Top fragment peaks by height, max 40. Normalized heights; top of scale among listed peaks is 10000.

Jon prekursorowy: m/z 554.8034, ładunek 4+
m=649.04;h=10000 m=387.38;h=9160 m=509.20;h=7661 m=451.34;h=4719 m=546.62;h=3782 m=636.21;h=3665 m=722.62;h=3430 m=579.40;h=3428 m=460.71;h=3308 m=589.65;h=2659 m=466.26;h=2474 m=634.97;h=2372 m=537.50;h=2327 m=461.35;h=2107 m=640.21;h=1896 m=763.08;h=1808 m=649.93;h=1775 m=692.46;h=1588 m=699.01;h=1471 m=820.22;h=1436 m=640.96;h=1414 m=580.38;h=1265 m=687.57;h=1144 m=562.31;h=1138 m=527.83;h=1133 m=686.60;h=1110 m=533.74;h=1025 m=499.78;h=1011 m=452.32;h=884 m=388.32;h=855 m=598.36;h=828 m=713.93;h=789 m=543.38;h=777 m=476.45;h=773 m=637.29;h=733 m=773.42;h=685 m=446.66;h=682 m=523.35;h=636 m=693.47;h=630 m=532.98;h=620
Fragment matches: y1 +K(tmtpro) = 451.34, y2 +Q = 579.40, y3 +L = 692.46, y6^2 +HQQ = 543.38, y8^2 +PN = 649.04, y9^2 +F = 722.62, b3 +(tmtpro)-AME = 636.21, b4 +H = 773.42, b4^2 = 387.38, b5^2 +F = 460.71, b8^2 +PNH = 634.97, b9^2 +Q = 699.01, b10^2 +Q = 763.08, b11^3 +L = 546.62, y2-NH3 = 562.31, b6^2 or b10^3 = 509.20, y1 isotope = 452.32, y2 isotope = 580.38, b3 isotope = 637.29, y3 isotope = 693.47
Candidate: (tmtpro)-AMEHFPNHQQLQK(tmtpro) (very high, 99%)
Modifications: a TMTpro tag on the N-terminus and a TMTpro tag on K13
Calculated monoisotopic mass: 2215.1817 Da
Precursor error: +1.2 ppm
Matched intensity: 70%
Bond coverage: 9 of 12
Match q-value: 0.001
Neutral mass: 2215.184 Da
Residues the ladder does not order: A1-E3, P6-N7

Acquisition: Sample organism: Rattus norvegicus. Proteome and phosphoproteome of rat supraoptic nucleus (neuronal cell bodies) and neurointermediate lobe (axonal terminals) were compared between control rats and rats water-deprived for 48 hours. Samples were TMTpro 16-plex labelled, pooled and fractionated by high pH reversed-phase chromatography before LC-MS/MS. Sample details: strain: Sprague Dawley; material: supraoptic nucleus (neuronal cell bodies); group: treatments mixed within TMT plex: control and 48 h water deprivation; fraction: 13. Protease: trypsin. Precursors were fragmented using CID; instrument: Orbitrap Fusion Lumos. Fragment masses are of low resolution, good to about 0.5 m/z.